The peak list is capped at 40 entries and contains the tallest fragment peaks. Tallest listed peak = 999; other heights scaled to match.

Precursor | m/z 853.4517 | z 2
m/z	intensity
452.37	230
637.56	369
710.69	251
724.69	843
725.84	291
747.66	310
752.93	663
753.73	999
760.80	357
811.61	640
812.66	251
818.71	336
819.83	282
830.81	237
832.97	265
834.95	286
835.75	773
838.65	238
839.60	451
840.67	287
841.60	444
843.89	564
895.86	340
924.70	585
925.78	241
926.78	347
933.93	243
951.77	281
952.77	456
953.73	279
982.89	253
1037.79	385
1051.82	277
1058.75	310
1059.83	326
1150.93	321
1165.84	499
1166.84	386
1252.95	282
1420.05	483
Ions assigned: 637.56: y5, 724.69: y6 +S, 811.61: y7 +S, 924.70: y8 +L, 1037.79: y9 +L, 1150.93: y10 +L, 1420.05: y13 +PTA, 710.69: y13++, 895.86: b9, 982.89: b10 +S, 1051.82: b11-H2O, 725.84: y6 isotope, 812.66: y7 isotope, 925.78: y8 isotope
Interpretation: TANPTALLLSSAM[+15.9949]MLR
Probability: 0.45
Lower-ranked matches: TANPTALLLSSAMM[+15.9949]LR (prob. 0.40)
The peaks do not settle the modification site.
Measured neutral mass: 1704.889 Da

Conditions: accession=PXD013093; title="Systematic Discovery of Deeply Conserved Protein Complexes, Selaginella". The sample derives from Selaginella moellendorffii. Recorded for this sample: run type: fraction series; material: green tissue; extract: native protein extract, size exclusion chromatography; fraction: SEC fraction 20. Digestion was done with trypsin. The spectra were recorded on Orbitrap Fusion Lumos. Fragment masses are of low resolution, good to about 0.5 m/z.